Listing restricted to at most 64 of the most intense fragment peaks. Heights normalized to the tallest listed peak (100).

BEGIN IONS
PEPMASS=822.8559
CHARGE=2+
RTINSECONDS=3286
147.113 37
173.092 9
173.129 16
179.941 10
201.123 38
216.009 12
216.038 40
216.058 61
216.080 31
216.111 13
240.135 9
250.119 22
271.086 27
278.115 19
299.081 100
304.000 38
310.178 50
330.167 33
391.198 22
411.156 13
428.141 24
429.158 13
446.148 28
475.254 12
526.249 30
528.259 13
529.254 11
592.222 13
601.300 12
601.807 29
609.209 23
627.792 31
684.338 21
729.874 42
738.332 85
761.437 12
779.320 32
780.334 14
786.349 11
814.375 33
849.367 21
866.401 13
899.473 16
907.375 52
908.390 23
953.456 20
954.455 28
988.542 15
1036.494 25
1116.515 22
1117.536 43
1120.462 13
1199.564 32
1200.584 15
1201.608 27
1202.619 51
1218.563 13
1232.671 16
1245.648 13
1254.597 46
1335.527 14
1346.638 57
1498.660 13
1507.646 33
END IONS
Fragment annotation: nothing assigned
Putative peptide: unassigned
Measured neutral mass: 1643.697 Da

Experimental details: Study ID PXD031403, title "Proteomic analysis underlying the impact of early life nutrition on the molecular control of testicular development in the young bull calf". Sample source (organism): Bos taurus. Sample conditions: material: testes parenchyma. Digestion: trypsin. The fragmentation method was HCD, and the measurements were made on Q Exactive.